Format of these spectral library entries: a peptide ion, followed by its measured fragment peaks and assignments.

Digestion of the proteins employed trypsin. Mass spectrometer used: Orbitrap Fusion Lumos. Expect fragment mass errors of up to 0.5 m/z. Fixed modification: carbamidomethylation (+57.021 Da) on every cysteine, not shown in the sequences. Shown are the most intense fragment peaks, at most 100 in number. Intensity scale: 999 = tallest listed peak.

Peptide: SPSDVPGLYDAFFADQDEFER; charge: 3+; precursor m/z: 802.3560
110.14 100
120.11 999 F immonium
129.12 196
136.12 511 Y immonium
143.18 102
147.16 109
157.19 114
169.19 141
171.07 122
173.14 130
175.13 277 y1
183.22 143
185.17 204 b2
186.11 106
187.14 128
199.17 180
200.17 110
201.20 165
211.24 106
213.23 120
217.13 111
227.27 104
229.13 130
240.16 107
242.22 104
244.18 140 a3
246.15 106
252.19 99
270.20 126
274.23 183
279.13 110
284.23 128
285.22 101
304.18 103 y2
315.29 110
355.28 118
357.30 101
369.22 112
371.24 100
383.32 131
387.17 113 b4
389.20 107
397.28 142
399.23 109
402.21 146
403.29 159
404.26 102
428.22 102
451.21 148 y3
454.27 129
458.32 122
468.23 109 b5-H2O
473.26 119
474.27 114
486.18 276 b5
488.36 102
500.26 105
510.38 122
525.26 99
531.19 112
541.05 114
545.23 101
546.27 319
551.98 107 b11 2+
560.37 171
561.29 138
571.36 111
580.34 173 y4
581.43 105
596.34 102
628.48 107
632.27 100
654.41 131
655.29 131
673.39 169
674.48 158
689.36 140
695.36 184 y5
738.41 740
740.45 118
745.46 99 y12 2+
753.35 207 b8
760.36 99
766.33 158
784.55 200
785.43 119
786.56 139
787.52 120
793.64 183
823.43 198 y6
855.41 136
857.43 101
916.50 118 b9
926.52 124
927.49 130
938.39 384 y7
1009.41 306 y8
1031.45 125 b10
1102.51 173 b11
1156.37 209
Confidence: 0.99